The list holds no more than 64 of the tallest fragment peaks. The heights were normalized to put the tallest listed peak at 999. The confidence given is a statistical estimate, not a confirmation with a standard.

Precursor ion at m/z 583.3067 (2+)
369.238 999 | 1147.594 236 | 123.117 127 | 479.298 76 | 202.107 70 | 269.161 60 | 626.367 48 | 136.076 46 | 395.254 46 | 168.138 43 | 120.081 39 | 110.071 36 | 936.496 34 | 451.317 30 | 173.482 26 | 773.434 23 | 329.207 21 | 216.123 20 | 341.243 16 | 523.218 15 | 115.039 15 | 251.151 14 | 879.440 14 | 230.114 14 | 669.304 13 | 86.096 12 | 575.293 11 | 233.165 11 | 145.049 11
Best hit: QTYFFPIHL
Confidence: very strong
Modified residues: none; Chemical formula: C59H80N12O13; Precursor mass error: +1.8 ppm; Bonds covered: 5 of 8; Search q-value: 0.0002; Protein match: DnaJ homolog subfamily C member 11 (DNAJC11, Q9NVH1); Location: 372-380; Measured neutral mass: 1164.599 Da; Order not fixed by the main ion series: Q1-T2, P6-I7, H8-L9
Assignments: y2 (269.161) | y4 (479.298) | y5 (626.367) | y6 (773.434) | y7 (936.496) | b2 (230.114) | y2-H2O (251.151) | b4-NH3 (523.218) | b5-H2O (669.304) | b7-H2O (879.440) | imm(L/I) (86.096) | imm(H) (110.071) | imm(F) (120.081) | imm(Y) (136.076)

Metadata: Species: Homo sapiens. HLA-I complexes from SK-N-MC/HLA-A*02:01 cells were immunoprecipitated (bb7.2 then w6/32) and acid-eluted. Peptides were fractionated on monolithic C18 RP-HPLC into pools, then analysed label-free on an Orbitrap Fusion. Conditions of this sample: run type: fraction series; strain: SK-N-MC expressing HLA-A*02:01; material: cells; health: Ewing sarcoma; treatment: untreated; extract: HLA class I peptides (bb7.2 immunoprecipitation); fraction: 4. The spectra come from peptides that were not subjected to protease digestion. Recorded on Orbitrap Fusion.